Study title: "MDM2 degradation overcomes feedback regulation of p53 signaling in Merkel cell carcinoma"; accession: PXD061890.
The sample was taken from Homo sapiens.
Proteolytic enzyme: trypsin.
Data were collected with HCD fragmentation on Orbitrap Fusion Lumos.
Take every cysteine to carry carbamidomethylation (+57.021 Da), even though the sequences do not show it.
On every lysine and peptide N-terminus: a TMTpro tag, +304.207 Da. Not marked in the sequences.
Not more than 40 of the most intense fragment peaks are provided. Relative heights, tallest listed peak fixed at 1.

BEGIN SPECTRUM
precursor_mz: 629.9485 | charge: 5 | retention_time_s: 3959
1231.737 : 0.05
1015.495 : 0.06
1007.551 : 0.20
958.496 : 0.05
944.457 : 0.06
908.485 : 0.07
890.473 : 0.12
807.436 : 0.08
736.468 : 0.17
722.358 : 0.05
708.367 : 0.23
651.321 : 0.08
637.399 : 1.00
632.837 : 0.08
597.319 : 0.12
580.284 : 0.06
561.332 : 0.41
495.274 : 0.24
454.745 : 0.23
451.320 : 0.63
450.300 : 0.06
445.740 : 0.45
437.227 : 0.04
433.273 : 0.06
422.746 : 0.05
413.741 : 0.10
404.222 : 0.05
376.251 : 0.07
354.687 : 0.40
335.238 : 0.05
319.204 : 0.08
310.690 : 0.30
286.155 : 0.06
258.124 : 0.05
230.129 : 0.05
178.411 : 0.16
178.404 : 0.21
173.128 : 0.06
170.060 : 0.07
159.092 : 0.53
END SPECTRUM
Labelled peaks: 451.32 y1 +K, 637.40 y2 +W, 319.20 y2++, 736.47 y3 +V, 1231.74 y8, 376.25 b1 +A, 433.27 b2 +G, 561.33 b3 +Q, 708.37 b4 +M(ox), 807.44 b5 +V, 908.49 b6 +T, 1007.55 b7 +V, 310.69 y2-NH3++, 890.47 b6-H2O, 230.13 int(WA-CO), 258.12 int(WA), 286.16 int(VW), 159.09 imm. W
Ranking:
  AGQM(ox)VTVWAAGAGVAHSPPSTLVWK (prob. 90%)
Precursor mass error: +0.7 ppm | Share of listed intensity explained: 61% | Bonds covered: 11 of 24 | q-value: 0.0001 | Protein match: Lamin-B2 (LMNB2, Q03252) | Protein's organism: Homo sapiens | Measured neutral mass: 3144.706 Da | Residues the ladder does not order: W8-S17, P18-L22